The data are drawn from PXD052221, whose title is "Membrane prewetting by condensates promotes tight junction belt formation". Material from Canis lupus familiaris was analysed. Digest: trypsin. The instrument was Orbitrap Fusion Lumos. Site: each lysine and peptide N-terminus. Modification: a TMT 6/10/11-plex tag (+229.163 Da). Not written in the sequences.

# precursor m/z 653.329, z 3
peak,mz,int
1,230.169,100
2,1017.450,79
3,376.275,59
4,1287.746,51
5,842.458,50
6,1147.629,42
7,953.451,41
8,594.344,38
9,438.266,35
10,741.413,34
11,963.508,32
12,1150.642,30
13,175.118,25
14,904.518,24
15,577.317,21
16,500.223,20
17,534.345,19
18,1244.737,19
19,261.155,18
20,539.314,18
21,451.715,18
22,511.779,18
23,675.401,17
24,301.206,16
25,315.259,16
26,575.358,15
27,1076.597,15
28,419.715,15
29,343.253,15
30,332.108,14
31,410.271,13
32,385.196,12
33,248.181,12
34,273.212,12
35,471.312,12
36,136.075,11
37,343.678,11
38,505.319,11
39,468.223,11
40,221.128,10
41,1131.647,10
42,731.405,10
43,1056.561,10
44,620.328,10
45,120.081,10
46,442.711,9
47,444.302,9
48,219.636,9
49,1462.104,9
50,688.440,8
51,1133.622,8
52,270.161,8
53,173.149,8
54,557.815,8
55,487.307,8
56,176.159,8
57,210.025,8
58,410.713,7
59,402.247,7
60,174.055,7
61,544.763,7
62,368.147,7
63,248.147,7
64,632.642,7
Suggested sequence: AHTM(+15.99)TDDVTFW(+31.99)K (strong, 90%)
Modifications: oxidation on M4 and dioxidation on W11; Elemental formula: C81[13C]8H134N18[15N]2O27S; Monoisotopic mass: 1956.9657 Da; Matched intensity: 53%; Bond coverage: 10 of 11; Source protein: Clathrin heavy chain (CLTC, A0A8C0MFZ6); Organism: Canis lupus; Observed mass: 1956.965 Da
Identified fragments:
* 120.081 = immonium F
* 219.636 = b2++
* 230.169 = whole tag
* 261.155 = b3-H2O++
* 270.161 = b3++
* 273.212 = a1
* 301.206 = b1
* 332.108 = int. TDD
* 343.678 = b4++
* 376.275 = y1
* 385.196 = b5-H2O++
* 410.271 = a2
* 438.266 = b2
* 442.711 = b6-H2O++
* 451.715 = b6++
* 500.223 = b7-H2O++
* 539.314 = b3
* 577.317 = y2-NH3
* 594.344 = y2
* 741.413 = y3
* 842.458 = y4
* 953.451 = b7-CH4SO
* 1017.450 = b7
* 1056.561 = y6